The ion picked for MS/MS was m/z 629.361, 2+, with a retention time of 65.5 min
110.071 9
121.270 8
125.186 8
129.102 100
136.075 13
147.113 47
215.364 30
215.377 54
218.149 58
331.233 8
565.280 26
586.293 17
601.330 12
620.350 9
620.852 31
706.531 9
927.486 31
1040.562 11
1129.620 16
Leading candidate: KSNGEILNAIAK - 90%
Modifications: none
Matched intensity: 63%
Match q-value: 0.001
Protein: Transketolase (tkt, B9L6S7)
Protein positions: 337-348
Stretches of unproven order: S2-A9
Peak labels: 147.11 y1, 218.15 y2, 331.23 y3, 1129.62 y11, 927.49 b9, 1040.56 b10, 129.10 y1-18, 620.35 precursor-18^2, 620.85 precursor-17^2

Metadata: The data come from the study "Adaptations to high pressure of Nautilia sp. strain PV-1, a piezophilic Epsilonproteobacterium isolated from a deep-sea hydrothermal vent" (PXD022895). The sample under study is from Nautilia sp. PV-1. Cells lysed in Laemmli buffer with sonication and urea, SDS-PAGE gel bands trypsin-digested, peptides desalted on a precolumn and separated on a 75 µm nano column; label-free spectral counting on Q Exactive HF with nanoelectrospray. Conditions of this sample: strain: PV-1; material: cells; genome: NZ_CP026530. The protease here was trypsin. The measurements were made on Q Exactive HF.